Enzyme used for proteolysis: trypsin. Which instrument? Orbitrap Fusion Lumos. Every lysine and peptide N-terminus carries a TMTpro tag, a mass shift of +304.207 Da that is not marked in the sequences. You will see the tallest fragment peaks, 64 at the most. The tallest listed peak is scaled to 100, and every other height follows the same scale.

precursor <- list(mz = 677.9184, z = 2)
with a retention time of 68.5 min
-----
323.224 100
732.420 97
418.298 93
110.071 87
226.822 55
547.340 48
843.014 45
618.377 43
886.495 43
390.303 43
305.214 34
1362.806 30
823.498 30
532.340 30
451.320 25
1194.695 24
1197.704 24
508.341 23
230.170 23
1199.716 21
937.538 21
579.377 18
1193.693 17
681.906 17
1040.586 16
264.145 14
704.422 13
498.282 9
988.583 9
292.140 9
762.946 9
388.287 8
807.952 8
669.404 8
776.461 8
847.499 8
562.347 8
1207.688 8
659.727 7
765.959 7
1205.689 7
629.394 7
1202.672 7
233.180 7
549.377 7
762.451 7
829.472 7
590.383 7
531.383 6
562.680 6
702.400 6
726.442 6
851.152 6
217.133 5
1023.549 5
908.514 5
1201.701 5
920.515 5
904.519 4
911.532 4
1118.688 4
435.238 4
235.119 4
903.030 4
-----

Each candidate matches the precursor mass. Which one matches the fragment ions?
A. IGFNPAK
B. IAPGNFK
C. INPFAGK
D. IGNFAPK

Pick C, INPFAGK.

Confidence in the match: 99%
Marked peaks:
305.214  tag ion
390.303  a1
418.298  b1
451.320  y1
508.341  y2
532.340  b2
562.347  y3-NH3
579.377  y3
629.394  b3
669.404  prec-NH3++
726.442  y4
776.461  b4
823.498  y5
847.499  b5
904.519  b6
920.515  y6-NH3
937.538  y6